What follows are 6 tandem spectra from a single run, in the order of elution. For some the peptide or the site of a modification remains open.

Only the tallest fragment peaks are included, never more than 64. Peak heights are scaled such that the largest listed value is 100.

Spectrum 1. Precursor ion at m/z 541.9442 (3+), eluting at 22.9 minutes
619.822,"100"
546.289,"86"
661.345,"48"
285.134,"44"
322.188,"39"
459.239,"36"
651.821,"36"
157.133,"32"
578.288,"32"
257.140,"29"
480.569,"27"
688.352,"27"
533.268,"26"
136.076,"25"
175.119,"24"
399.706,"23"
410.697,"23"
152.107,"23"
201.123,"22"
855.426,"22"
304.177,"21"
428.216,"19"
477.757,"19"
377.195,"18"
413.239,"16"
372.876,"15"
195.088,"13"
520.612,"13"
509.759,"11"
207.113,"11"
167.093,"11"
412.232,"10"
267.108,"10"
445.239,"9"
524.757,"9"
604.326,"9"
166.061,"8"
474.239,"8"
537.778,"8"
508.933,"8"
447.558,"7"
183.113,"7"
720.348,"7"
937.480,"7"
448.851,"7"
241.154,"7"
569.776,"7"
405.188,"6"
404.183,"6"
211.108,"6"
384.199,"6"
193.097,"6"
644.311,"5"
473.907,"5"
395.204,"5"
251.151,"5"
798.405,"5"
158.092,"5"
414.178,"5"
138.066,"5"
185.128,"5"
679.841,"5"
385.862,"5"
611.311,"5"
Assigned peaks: 175.119 [y1 +R], 445.239 [y8++], 509.759 [y9++ +E], 578.288 [y10++ +H], 651.821 [y11++ +F], 720.348 [y12++ +H], 480.569 [y12+++], 185.128 [b2 +AI], 322.188 [b3 +H], 158.092 [y1-NH3], 412.232 [y4-CH4SO], 413.239 [y8-CH4SO++], 477.757 [y9-CH4SO++], 546.289 [y10-CH4SO++], 569.776 [y10-NH3++], 619.822 [y11-CH4SO++], 688.352 [y12-CH4SO++], 304.177 [b3-H2O], 157.133 [a2], 520.612 [p-CH4SO+++], 414.178 [FHE internal]
Proposed peptide: AIHFHESAVRPM(ox)GR (prob. 90%)
Chemical formula: C70H110N24O19S; Explained intensity: 48%; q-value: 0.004; Source protein: DNA gyrase subunit A (gyrA, A0A918UL04); Position in protein: 674-687; Organism: Echinicola pacifica

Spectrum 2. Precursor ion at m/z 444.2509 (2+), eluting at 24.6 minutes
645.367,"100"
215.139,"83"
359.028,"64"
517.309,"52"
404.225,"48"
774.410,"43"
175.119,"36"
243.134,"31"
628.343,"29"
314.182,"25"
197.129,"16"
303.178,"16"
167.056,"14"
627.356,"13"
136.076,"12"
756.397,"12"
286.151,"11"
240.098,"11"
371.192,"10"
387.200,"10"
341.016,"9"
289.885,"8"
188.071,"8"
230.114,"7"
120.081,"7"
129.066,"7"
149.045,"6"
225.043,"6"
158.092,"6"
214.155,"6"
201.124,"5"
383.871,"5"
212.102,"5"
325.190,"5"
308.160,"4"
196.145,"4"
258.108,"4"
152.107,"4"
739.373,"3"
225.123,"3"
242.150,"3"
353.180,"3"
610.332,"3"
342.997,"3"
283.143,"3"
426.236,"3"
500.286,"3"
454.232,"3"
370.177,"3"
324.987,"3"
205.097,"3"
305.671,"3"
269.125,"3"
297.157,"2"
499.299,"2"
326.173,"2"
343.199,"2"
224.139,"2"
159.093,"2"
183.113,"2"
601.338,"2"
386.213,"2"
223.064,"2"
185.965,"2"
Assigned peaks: 175.119 [y1 +R], 303.178 [y2 +Q], 404.225 [y3 +T], 517.309 [y4 +L], 645.367 [y5 +Q], 774.410 [y6 +E], 243.134 [b2 +LE], 371.192 [b3 +Q], 158.092 [y1-NH3], 286.151 [y2-NH3], 386.213 [y3-H2O], 387.200 [y3-NH3], 499.299 [y4-H2O], 500.286 [y4-NH3], 627.356 [y5-H2O], 628.343 [y5-NH3], 314.182 [y5-H2O++], 756.397 [y6-H2O], 225.123 [b2-H2O], 353.180 [b3-H2O], 215.139 [a2], 343.199 [a3], 212.102 [TQ-H2O internal], 214.155 [QL-CO internal], 230.114 [TQ internal], 240.098 [EQ-H2O internal], 242.150 [QL internal], 258.108 [EQ internal]
Proposed peptide: LEQLTQR (prob. 95%)
Chemical formula: C37H66N12O13; Explained intensity: 71%; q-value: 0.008; Source protein: Peptidase S9 (dpp4, A0A918ULY7); Position in protein: 182-188; Organism: Echinicola pacifica

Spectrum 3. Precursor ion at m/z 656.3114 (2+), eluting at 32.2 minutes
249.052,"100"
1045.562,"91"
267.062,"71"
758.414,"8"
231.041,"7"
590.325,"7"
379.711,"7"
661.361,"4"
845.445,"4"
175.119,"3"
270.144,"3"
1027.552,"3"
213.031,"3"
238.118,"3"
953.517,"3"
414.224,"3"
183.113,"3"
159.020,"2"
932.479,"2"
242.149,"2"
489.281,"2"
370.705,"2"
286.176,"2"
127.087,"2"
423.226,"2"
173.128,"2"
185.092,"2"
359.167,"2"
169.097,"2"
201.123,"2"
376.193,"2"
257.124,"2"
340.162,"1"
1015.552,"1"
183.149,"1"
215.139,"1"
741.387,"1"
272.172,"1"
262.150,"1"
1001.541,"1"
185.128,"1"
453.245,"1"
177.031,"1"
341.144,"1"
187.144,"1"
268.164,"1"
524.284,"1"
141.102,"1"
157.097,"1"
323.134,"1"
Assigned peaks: none made
Proposed peptide: unidentified

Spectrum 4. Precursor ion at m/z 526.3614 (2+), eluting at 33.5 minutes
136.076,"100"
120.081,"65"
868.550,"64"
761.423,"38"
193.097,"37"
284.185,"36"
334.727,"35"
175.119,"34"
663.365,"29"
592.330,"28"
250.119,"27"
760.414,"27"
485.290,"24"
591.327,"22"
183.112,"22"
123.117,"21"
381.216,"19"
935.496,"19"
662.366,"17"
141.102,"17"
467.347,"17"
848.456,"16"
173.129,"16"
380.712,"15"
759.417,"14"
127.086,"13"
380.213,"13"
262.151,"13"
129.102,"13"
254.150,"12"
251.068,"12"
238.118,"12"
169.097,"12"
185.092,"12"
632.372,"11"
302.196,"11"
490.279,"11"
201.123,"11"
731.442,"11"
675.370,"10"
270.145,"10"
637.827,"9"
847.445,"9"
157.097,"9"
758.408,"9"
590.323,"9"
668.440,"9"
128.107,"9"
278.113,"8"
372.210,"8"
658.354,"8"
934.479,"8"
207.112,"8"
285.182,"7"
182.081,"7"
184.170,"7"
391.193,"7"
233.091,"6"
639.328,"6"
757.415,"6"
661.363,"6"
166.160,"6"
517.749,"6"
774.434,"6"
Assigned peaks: none made
Proposed peptide: no reliable match

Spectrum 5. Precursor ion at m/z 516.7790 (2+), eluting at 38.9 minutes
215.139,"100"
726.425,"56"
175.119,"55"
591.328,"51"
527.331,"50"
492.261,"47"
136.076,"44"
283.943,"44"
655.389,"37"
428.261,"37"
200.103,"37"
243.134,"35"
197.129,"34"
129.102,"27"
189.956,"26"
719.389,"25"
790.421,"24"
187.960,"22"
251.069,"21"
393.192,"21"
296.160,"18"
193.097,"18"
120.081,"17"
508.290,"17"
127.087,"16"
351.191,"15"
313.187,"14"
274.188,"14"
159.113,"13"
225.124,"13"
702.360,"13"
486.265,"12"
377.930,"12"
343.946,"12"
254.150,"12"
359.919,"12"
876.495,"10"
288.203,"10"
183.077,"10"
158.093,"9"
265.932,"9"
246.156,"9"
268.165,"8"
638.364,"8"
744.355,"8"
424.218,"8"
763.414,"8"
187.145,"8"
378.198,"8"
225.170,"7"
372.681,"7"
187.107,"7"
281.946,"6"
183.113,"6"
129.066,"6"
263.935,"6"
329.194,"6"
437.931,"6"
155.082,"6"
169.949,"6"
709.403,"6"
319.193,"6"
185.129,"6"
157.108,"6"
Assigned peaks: 175.119 [y1 +R], 246.156 [y2 +A], 393.192 [y3 +M(ox)], 492.261 [y4 +V], 591.328 [y5 +V], 719.389 [y6 +Q], 790.421 [y7 +A], 243.134 [b2 +EL], 157.108 [y1-H2O], 158.093 [y1-NH3], 329.194 [y3-CH4SO], 428.261 [y4-CH4SO], 527.331 [y5-CH4SO], 655.389 [y6-CH4SO], 702.360 [y6-NH3], 726.425 [y7-CH4SO], 225.124 [b2-H2O], 296.160 [b3-H2O], 424.218 [b4-H2O], 215.139 [a2], 313.187 [LAQ internal]
Proposed peptide: ELAQVVM(ox)AR (prob. 99%)
Chemical formula: C43H77N13O14S; Explained intensity: 52%; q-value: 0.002; Source protein: 3-methyl-2-oxobutanoate dehydrogenase (2-methylpropanoyl-transferring) (GCM10007049_32860, A0A918QAA8); Position in protein: 57-65; Organism: Echinicola pacifica

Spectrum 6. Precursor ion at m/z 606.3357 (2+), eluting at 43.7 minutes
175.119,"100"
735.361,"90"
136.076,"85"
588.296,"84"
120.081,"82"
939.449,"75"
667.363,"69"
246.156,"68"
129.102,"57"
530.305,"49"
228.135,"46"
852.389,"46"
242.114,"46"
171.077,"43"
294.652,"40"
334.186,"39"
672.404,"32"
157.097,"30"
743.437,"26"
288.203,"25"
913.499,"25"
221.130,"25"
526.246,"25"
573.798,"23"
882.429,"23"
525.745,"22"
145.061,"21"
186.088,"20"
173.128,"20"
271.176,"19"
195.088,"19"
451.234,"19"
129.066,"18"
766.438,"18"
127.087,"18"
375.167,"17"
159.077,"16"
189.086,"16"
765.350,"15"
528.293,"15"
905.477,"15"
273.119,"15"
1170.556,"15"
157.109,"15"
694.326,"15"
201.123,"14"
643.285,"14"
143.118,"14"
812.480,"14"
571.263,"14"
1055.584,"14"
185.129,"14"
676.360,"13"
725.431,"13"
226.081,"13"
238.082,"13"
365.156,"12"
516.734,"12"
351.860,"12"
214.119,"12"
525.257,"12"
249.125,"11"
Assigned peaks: 175.119 [y1 +R], 530.305 [y5], 667.363 [y6 +H], 334.186 [y6++], 766.438 [y7 +V], 913.499 [y8 +F], 1055.584 [y10 +AA], 528.293 [y10++], 157.097 [b2 +GV], 228.135 [b3 +A], 157.109 [y1-H2O], 129.102 [a2], 120.081 [immonium F]
Proposed peptide: GVAAFVHGVAQR (prob. 95%)
Chemical formula: C54H86N18O14; Explained intensity: 31%; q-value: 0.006; Source protein: DUF3352 domain-containing protein (GCM10007049_21700, A0A918URI4); Position in protein: 224-235; Organism: Echinicola pacifica

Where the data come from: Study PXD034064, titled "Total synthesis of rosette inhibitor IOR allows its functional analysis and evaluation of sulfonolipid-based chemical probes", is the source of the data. The study examines the function and protein binding partners of the bacterial sulfonolipid IOR-1A, an inhibitor of rosette formation in the choanoflagellate Salpingoeca rosetta. Synthetic photoaffinity IOR probes were applied to live cells or lysates of S. rosetta and of the bacteria Algoriphagus machipongonensis and Echinicola pacifica. After UV crosslinking, probe-bound proteins were enriched and identified by chemical proteomics. Photoaffinity probe (7.5 µM) labelling with UV crosslinking, then click chemistry to biotin-TAMRA. Streptavidin enrichment with on-bead trypsin/Lys-C digestion, or in-gel digestion. Nano-LC on a 50 cm C18 column, DDA on Q Exactive Plus/HF. Protein digestion was performed with trypsin.